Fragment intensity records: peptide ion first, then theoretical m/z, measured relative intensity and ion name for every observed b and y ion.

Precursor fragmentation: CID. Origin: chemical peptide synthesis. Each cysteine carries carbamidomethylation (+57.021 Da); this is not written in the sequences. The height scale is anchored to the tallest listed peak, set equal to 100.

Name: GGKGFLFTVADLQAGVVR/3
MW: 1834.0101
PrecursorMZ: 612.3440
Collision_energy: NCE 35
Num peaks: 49
175.119 2 y1
187.132 1 y3^2
224.121 1 b5^2
243.145 3 b3
251.161 1 y5^2
274.187 24 y2
300.167 1 b4
315.190 4 y6^2
354.197 1 b7^2
371.732 6 y7^2
373.256 16 y3
404.721 3 b8^2
429.246 4 y8^2
430.277 100 y4
447.235 4 b5
454.255 15 b9^2
489.774 11 b10^2
501.314 78 y5
514.298 8 y10^2
547.287 25 b11^2
560.319 14 b6
564.822 7 y11^2
603.830 16 b12^2
629.373 59 y6
638.356 5 y12^2
667.859 47 b13^2
694.898 42 y13^2
703.377 63 b14^2
707.388 16 b7
731.888 16 b15^2
742.457 16 y7
768.433 1 y14^2
781.422 30 b16^2
796.943 5 y15^2
808.435 12 b8
830.956 23 b17^2
857.484 28 y8
860.991 1 y16^2
889.502 2 y17^2
907.504 10 b9
928.521 22 y9
978.541 6 b10
1027.589 2 y10
1093.568 9 b11
1128.637 1 y11
1206.652 3 b12
1275.706 1 y12
1334.710 1 b13
1388.790 1 y13

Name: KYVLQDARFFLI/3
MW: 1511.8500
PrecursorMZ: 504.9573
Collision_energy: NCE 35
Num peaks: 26
196.121 1 b3^2
245.186 4 y2
252.663 1 b4^2
292.166 1 b2
316.692 1 b5^2
348.216 1 y5^2
374.205 4 b6^2
383.734 1 y6^2
391.234 2 b3
392.254 4 y3
409.724 1 b7^2
441.248 2 y7^2
505.277 1 y8^2
539.323 1 y4
561.309 1 b9^2
561.819 1 y9^2
611.353 1 y10^2
632.377 1 b5
634.843 15 b10^2
691.385 100 b11^2
695.424 1 y5
747.404 1 b6
766.461 1 y6
818.441 1 b7
881.488 2 y7
1122.631 1 y9

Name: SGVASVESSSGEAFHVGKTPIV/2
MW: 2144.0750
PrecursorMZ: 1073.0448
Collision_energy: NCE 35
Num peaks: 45
315.166 1 b4
328.223 12 y3
402.198 2 b5
429.271 10 y4
501.267 3 b6
557.366 5 y5
599.335 1 y11^2
614.387 32 y6
630.309 8 b7
671.362 2 y13^2
713.456 18 y7
717.341 6 b8
758.394 1 y15^2
766.355 2 b16^2
794.866 2 b17^2
804.373 6 b9
822.915 2 y16^2
850.515 43 y8
858.913 6 b18^2
872.449 5 y17^2
891.405 22 b10
909.437 56 b19^2
915.965 17 y18^2
951.484 20 y19^2
957.963 6 b20^2
997.583 23 y9
1014.505 100 b21^2
1029.529 2 y21^2
1077.469 3 b12
1148.507 8 b13
1197.663 8 y11
1254.684 19 y12
1295.575 10 b14
1341.716 21 y13
1428.748 17 y14
1432.634 37 b15
1515.780 36 y15
1531.702 77 b16
1588.724 11 b17
1644.823 24 y16
1716.819 27 b18
1743.891 5 y17
1817.866 11 b19
1830.923 6 y18
1901.960 1 y19

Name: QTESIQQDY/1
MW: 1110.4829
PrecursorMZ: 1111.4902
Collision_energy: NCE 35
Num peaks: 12
359.156 1 b3
425.167 15 y3
446.188 3 b4
553.225 94 y4
559.272 21 b5
666.309 20 y5
687.331 35 b6
753.341 43 y6
815.389 35 b7
882.384 30 y7
930.416 100 b8
983.432 8 y8

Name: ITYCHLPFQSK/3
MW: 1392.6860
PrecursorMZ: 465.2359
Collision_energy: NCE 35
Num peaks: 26
147.113 1 y1
215.139 14 b2
234.145 1 y2
255.140 1 y4^2
303.666 8 y5^2
338.150 2 b5^2
360.208 5 y6^2
362.203 1 y3
378.202 1 b3
394.692 12 b6^2
428.737 5 y7^2
443.218 1 b7^2
508.753 5 y8^2
509.272 5 y4
538.233 1 b4
580.781 1 b9^2
590.284 95 y9^2
606.325 28 y5
624.298 1 b10^2
640.808 100 y10^2
675.292 6 b5
719.409 2 y6
788.376 2 b6
856.468 2 y7
1016.498 1 y8
1032.497 1 b8

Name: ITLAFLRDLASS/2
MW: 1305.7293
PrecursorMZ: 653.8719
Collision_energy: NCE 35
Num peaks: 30
193.082 8 y2
215.139 3 b2
264.119 7 y3
328.223 2 b3
377.203 2 y4
381.211 1 y7^2
399.260 8 b4
408.261 1 b7^2
454.745 1 y8^2
465.774 3 b8^2
490.264 1 y9^2
492.230 11 y5
522.316 12 b9^2
546.329 14 b5
546.806 14 y10^2
557.835 48 b10^2
597.330 2 y11^2
601.351 59 b11^2
648.331 7 y6
659.413 2 b6
761.415 21 y7
815.514 14 b7
908.484 28 y8
930.541 10 b8
979.521 12 y9
1043.625 68 b9
1092.605 12 y10
1114.662 100 b10
1193.652 1 y11
1201.694 1 b11

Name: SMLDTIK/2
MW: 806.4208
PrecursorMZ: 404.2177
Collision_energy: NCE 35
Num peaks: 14
147.113 1 y1
219.080 38 b2
238.639 1 y4^2
260.197 1 y2
295.181 1 y5^2
332.164 4 b3
360.702 5 y6^2
361.245 5 y3
447.191 1 b4
476.271 13 y4
548.238 1 b5
589.356 100 y5
661.323 1 b6
720.396 2 y6

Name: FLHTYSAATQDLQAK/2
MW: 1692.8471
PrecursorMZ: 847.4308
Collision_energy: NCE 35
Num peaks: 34
261.160 1 b2
346.208 3 y3
398.219 15 b3
402.217 1 y7^2
446.222 1 b8^2
459.293 14 y4
473.254 1 y9^2
499.266 12 b4
516.770 1 y10^2
574.320 11 y5
618.288 4 b11^2
648.825 1 y12^2
662.330 19 b5
674.830 2 b12^2
702.378 7 y6
717.355 100 y13^2
749.362 11 b6
774.378 6 b14^2
803.426 34 y7
820.399 21 b7
874.463 34 y8
891.436 19 b8
945.500 24 y9
992.484 10 b9
1032.532 65 y10
1120.542 6 b10
1195.595 46 y11
1235.569 14 b11
1296.643 41 y12
1348.653 10 b12
1433.702 3 y13
1476.712 11 b13
1546.786 1 y14
1547.749 6 b14

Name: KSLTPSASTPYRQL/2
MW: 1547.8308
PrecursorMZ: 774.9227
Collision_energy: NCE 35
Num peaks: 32
216.134 1 b2
260.160 1 y2
329.218 1 b3
343.198 1 b7^2
416.262 1 y3
430.266 6 b4
437.237 1 b9^2
468.251 1 y8^2
527.319 1 b5
560.293 5 y10^2
567.295 1 b11^2
579.325 1 y4
610.817 2 y11^2
614.351 1 b6
645.346 6 b12^2
667.359 2 y12^2
676.378 18 y5
685.388 3 b7
709.375 4 b13^2
710.875 2 y13^2
777.425 1 y6
864.457 12 y7
873.468 5 b9
935.495 6 y8
970.520 1 b10
1022.527 6 y9
1119.579 100 y10
1133.584 1 b11
1220.627 13 y11
1289.685 2 b12
1333.711 7 y12
1420.743 12 y13

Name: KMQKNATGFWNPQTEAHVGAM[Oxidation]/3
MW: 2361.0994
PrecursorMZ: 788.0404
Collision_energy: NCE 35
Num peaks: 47
237.090 1 y2
258.652 1 b4^2
260.143 1 b2
294.112 3 y3
301.142 3 y6^2
388.201 4 b3
393.180 6 y4
401.716 1 b7^2
416.187 2 y8^2
430.226 1 b8^2
480.216 1 y9^2
503.761 5 b9^2
516.296 2 b4
528.743 47 y10^2
530.239 6 y5
585.764 13 y11^2
596.800 7 b10^2
601.276 8 y6
630.339 5 b5
653.822 74 b11^2
678.804 6 y12^2
701.376 5 b6
702.348 9 b12^2
730.319 9 y7
752.338 8 y13^2
766.377 35 b13^2
802.424 6 b7
816.901 7 b14^2
831.367 36 y8
831.372 36 y15^2
859.445 3 b8
881.422 7 b15^2
916.941 3 b16^2
923.912 1 y17^2
959.425 6 y9
985.471 16 b17^2
1006.514 12 b9
1035.005 22 b18^2
1056.478 100 y10
1063.516 8 b19^2
1099.034 17 b20^2
1117.510 11 y20^2
1170.521 15 y11
1192.593 10 b10
1306.636 27 b11
1356.600 1 y12
1560.690 1 y14

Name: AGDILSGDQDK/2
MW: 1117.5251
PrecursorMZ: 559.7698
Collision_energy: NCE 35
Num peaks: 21
244.093 21 b3
262.140 5 y2
281.627 1 y5^2
325.143 1 y6^2
357.177 24 b4
390.198 5 y3
438.227 1 y8^2
470.261 51 b5
495.741 4 y9^2
505.225 6 y4
524.251 2 y10^2
562.247 1 y5
614.314 3 b7
649.279 100 y6
729.341 3 b8
762.363 77 y7
857.400 3 b9
875.447 7 y8
972.427 4 b10
990.474 2 y9
1047.495 1 y10

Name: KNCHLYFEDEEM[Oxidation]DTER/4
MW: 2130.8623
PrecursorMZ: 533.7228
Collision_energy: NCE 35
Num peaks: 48
175.119 3 y1
202.092 1 b3^2
203.108 1 y3^2
218.444 1 b5^3
243.145 1 b2
260.622 1 y4^2
270.621 1 b4^2
304.162 6 y2
327.163 2 b5^2
334.139 31 y5^2
398.661 14 y6^2
403.176 1 b3
403.178 1 b9^3
405.209 14 y3
408.695 4 b6^2
446.192 8 b10^3
463.182 2 y7^2
482.229 8 b7^2
520.236 88 y4
520.695 88 y8^2
540.235 2 b4
546.750 16 b8^2
576.561 14 b13^3
577.239 9 y13^3
585.217 1 y9^2
604.264 40 b9^2
610.243 10 b14^3
630.582 1 y14^3
653.257 3 b15^3
653.319 3 b5
658.751 1 y10^2
667.272 31 y5
668.785 100 b10^2
733.306 63 b11^2
740.283 1 y11^2
796.314 4 y6
806.824 7 b12^2
816.382 1 b6
864.337 1 b13^2
865.354 1 y13^2
914.861 1 b14^2
925.357 1 y7
945.369 1 y14^2
963.451 1 b7
979.383 1 b15^2
1040.384 1 y8
1092.493 1 b8
1207.520 1 b9

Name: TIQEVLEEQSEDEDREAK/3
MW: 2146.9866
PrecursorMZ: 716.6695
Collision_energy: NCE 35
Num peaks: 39
215.139 3 b2
218.150 1 y2
252.150 1 y4^2
309.664 1 y5^2
343.198 2 b3
347.193 1 y3
374.185 1 y6^2
472.240 2 b4
496.220 1 y8^2
503.294 1 y4
539.736 1 y9^2
571.309 4 b5
603.765 1 y10^2
618.321 1 y5
668.287 6 y11^2
684.393 2 b6
732.808 13 y12^2
747.363 1 y6
789.350 23 y13^2
813.435 1 b7
838.884 12 y14^2
862.390 1 y7
901.408 1 b15^2
903.405 25 y15^2
942.478 1 b8
965.929 1 b16^2
967.435 100 y16^2
991.433 1 y8
1001.448 1 b17^2
1070.536 1 b9
1078.465 1 y9
1157.568 1 b10
1206.523 1 y10
1286.611 1 b11
1335.566 1 y11
1401.638 1 b12
1530.681 1 b13
1645.708 1 b14
1676.761 1 y14